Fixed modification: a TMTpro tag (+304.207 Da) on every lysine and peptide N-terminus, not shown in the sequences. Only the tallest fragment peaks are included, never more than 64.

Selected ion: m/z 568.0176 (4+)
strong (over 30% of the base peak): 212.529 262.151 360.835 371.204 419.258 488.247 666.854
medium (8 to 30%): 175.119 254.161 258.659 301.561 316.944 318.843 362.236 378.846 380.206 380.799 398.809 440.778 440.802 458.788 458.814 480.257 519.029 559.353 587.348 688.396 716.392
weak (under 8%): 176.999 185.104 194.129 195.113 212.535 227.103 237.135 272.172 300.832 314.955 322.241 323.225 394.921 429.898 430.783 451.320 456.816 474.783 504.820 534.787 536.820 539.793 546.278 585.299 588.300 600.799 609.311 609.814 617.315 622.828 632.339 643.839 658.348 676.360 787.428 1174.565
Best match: GGPAEAPS[+79.9663]PRGS[+79.9663]PRPESR, high
PTMs: phosphorylation on S8 and phosphorylation on S12; Molecular formula: C82[13C]7H148N28[15N]2O35P2; Calculated mass: 2268.0374 Da; Intensity explained: 40%; Bond coverage: 9 of 17; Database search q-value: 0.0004; Source protein: Transmembrane protein 245 (Tmem245, B1AZA5); Protein positions: 5-22; Taxon: Mus musculus; Measured neutral mass: 2268.041 Da
Identified fragments: 175.119 -> y1 | 262.151 -> y2 | 488.247 -> y4 | 371.204 -> y6^2 | 362.236 -> b1 | 419.258 -> b2 | 587.348 -> b4 | 716.392 -> b5 | 787.428 -> b6 | 632.339 -> b11-H3PO4^2 | 559.353 -> a4 | 688.396 -> a5 | 480.257 -> int(PRPE)

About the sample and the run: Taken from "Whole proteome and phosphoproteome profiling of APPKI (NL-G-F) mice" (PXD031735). Taxon: Mus musculus. Sample conditions: material: brain. Digestion protease: trypsin. MS instrument: Q Exactive HF | fragmentation: HCD.